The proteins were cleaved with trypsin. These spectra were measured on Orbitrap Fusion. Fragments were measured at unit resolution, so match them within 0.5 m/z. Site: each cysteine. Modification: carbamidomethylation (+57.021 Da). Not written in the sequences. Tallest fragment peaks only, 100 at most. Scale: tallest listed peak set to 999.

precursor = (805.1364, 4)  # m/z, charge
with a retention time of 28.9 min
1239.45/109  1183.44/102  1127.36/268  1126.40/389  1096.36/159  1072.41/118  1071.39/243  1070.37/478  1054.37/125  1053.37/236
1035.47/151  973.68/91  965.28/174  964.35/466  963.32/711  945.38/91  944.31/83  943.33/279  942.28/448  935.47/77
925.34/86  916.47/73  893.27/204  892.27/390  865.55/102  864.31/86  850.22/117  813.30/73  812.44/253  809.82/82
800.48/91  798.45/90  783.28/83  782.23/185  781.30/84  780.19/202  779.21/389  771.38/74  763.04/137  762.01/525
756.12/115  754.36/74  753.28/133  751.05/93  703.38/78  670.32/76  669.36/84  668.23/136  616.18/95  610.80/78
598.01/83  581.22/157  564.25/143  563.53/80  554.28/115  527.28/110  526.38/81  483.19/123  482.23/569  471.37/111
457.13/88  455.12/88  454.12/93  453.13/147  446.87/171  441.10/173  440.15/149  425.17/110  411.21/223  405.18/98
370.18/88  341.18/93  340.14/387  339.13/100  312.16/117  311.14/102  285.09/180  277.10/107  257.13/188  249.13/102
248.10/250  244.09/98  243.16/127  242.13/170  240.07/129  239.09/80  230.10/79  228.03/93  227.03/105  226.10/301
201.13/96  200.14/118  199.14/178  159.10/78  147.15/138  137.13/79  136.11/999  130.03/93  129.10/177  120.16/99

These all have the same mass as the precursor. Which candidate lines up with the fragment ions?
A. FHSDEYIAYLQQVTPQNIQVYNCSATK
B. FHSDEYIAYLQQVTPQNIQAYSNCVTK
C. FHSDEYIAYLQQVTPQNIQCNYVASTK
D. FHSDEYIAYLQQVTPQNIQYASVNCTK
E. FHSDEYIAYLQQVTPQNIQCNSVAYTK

E, that is, FHSDEYIAYLQQVTPQNIQCNSVAYTK. Matches among the b and y ions: 19 for A, 20 for B, 21 for C, 20 for D and 24 for E.

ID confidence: 99%
Fragment ions: y1 (147.15) | y2 (248.10) | y3 (411.21) | y4 (482.23) | y5 (581.22) | y6 (668.23) | y7 (782.23) | y8 (942.28) | y9 (1070.37) | y10 (1183.44) | y13(2+) (762.01) | y14(2+) (812.44) | b2 (285.09) | b5 (616.18) | b6 (779.21) | b7 (892.27) | b8 (963.32) | b9 (1126.40) | b10 (1239.45) | y2-H2O (230.10) | y8-NH3 (925.34) | y9-NH3 (1053.37) | a2 (257.13) | a7 (864.31) | a8 (935.47) | immonium Y (136.11) | y4 isotope (483.19) | b6 isotope (780.19) | y7 isotope (783.28) | b7 isotope (893.27) | y8 isotope (943.33) | b8 isotope (964.35) | y9-NH3 isotope (1054.37) | y9 isotope (1071.39) | b9 isotope (1127.36)